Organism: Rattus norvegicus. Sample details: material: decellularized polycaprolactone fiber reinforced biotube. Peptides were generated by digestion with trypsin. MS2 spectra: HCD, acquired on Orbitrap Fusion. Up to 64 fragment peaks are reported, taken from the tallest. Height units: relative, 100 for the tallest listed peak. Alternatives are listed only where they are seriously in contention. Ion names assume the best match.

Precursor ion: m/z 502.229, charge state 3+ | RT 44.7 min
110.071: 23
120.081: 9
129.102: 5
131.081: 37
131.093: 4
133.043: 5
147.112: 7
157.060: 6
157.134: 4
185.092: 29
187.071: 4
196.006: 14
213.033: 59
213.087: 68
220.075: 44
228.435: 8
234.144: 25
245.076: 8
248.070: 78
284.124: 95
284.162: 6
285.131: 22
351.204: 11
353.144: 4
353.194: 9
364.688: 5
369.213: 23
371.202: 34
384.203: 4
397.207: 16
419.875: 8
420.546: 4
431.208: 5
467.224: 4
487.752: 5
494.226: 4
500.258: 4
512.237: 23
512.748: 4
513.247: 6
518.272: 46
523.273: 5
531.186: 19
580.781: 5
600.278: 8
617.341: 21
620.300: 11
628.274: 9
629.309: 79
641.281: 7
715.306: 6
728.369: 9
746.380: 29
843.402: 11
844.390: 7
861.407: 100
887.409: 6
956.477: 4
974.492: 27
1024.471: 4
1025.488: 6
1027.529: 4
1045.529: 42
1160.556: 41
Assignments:
147.112 y(1)
234.144 y(2)
371.202 y(3)
518.272 y(4)
617.341 y(5)
746.380 y(6)
861.407 y(7)
431.208 y(7)^2
974.492 y(8)
487.752 y(8)^2
1045.529 y(9)
523.273 y(9)^2
1160.556 y(10)
580.781 y(10)^2
629.309 y(11)^2
419.875 y(11)^3
248.070 b(2)
531.186 b(5)
129.102 y(1)-18
353.194 y(3)-18
500.258 y(4)-18
728.369 y(6)-18
364.688 y(6)-18^2
843.402 y(7)-18
844.390 y(7)-17
956.477 y(8)-18
620.300 y(11)-18^2
220.075 a(2)
185.092 internal PD-28
187.071 internal DA
213.087 internal PD
245.076 internal DE
284.124 internal PDA
384.203 internal VFH
397.207 internal PDAI
512.237 internal PDAID
513.247 internal EVFH
641.281 internal PDAIDE
110.071 H immonium
120.081 F immonium
133.043 C(cam) immonium
Proposed sequence: SC[+57.0215]PDAIDEVFHSK
Match probability: 0.99
Chemical formula: C64H97N17O23S; Matched intensity: 79%; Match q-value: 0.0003